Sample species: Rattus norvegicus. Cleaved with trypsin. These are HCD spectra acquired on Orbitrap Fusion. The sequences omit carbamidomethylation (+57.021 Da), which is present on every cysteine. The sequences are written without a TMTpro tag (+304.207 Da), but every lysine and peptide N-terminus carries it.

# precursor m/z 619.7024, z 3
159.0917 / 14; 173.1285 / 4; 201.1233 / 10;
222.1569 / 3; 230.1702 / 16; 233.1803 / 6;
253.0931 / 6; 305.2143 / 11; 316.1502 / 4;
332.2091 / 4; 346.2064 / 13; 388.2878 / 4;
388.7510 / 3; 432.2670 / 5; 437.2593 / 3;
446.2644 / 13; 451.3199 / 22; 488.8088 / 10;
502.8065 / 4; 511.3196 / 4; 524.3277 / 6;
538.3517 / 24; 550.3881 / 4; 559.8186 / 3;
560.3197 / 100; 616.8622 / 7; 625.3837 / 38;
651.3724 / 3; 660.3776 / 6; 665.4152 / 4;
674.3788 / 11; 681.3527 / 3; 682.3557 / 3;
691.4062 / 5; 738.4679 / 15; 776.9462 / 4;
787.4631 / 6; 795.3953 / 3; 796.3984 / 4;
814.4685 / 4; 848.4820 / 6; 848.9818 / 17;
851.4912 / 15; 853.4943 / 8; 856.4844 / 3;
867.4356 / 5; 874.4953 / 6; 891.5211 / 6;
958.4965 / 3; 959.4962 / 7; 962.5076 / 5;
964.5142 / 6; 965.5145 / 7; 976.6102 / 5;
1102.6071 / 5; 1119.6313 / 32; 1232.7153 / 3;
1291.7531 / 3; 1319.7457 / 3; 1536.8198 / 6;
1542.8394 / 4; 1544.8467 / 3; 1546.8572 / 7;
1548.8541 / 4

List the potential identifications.
RTELSIDISSK (99%)

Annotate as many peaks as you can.
173.1285 -> internal LS-CO, 201.1233 -> internal LS, 305.2143 -> intact tag, 316.1502 -> internal SID, 346.2064 -> b3^2, 437.2593 -> b5-H2O^2, 446.2644 -> b5^2, 451.3199 -> y1, 502.8065 -> b6^2, 538.3517 -> y2, 560.3197 -> b7^2, 616.8622 -> b8^2, 625.3837 -> y3, 651.3724 -> b9-H2O^2, 660.3776 -> b9^2, 674.3788 -> b3-NH3, 691.4062 -> b3, 738.4679 -> y4, 787.4631 -> b4-NH3, 853.4943 -> y5, 874.4953 -> b5-NH3, 891.5211 -> b5, 1102.6071 -> b7-NH3, 1119.6313 -> b7, 1232.7153 -> b8, 1291.7531 -> a9, 1319.7457 -> b9

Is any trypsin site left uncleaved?
Cleavage was missed after R1, for a total of 1.

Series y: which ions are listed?
y1, y2, y3, y4 and y5.